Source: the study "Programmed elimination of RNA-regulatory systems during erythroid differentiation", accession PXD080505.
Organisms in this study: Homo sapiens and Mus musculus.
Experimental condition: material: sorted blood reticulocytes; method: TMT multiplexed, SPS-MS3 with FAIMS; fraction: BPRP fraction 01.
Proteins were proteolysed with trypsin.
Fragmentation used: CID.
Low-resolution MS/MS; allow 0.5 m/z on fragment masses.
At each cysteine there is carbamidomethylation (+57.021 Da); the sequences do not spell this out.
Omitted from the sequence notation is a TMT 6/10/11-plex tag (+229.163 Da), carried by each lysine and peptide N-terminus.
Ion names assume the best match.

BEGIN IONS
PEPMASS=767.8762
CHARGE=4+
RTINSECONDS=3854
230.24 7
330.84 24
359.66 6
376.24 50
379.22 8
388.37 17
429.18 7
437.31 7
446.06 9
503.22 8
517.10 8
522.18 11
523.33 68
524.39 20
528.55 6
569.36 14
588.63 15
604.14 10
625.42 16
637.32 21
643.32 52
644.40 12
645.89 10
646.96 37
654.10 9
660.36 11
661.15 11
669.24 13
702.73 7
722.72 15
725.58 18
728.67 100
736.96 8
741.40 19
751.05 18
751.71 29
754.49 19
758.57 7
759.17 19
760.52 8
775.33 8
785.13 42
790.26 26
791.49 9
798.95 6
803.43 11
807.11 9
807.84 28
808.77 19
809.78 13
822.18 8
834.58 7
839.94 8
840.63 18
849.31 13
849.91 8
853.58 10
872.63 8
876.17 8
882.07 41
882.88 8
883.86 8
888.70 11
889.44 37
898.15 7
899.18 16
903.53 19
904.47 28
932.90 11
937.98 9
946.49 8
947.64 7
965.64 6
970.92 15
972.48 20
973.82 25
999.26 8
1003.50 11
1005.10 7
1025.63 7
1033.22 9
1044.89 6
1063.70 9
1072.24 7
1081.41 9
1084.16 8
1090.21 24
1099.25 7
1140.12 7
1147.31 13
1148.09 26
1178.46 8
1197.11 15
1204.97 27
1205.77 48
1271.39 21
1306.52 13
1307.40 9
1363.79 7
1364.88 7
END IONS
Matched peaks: {"y3++": 330.84, "y1": 376.24, "y4++": 388.37, "b2": 429.18, "y6++": 503.22, "y2": 523.33, "y2 13C": 524.39, "b4": 643.32, "b4 13C": 644.40, "y9++": 646.96, "y3": 660.36, "y10++": 728.67, "b11++": 751.05, "y4": 775.33, "y11++": 785.13, "b12++": 807.84, "y12++": 853.58, "y13++": 882.07, "b6": 903.53, "b14++": 932.90, "y14++": 946.49, "y15++": 1003.50, "b17++": 1090.21, "y17++": 1140.12, "y19++": 1271.39, "b9": 1306.52, "b9 13C": 1307.40}
Candidate: QAVDFLCNEGHIYSTVDDDHFK
Match probability: 99%
Not ruled out: none in contention
PTMs: only the fixed ones
Elemental formula: C130[13C]8H204N32[15N]2O43S
Precursor error: +0.2 ppm
Backbone bonds with an ion: 19 of 21
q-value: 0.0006
Organism: Mus musculus
Measured neutral mass: 3067.476 Da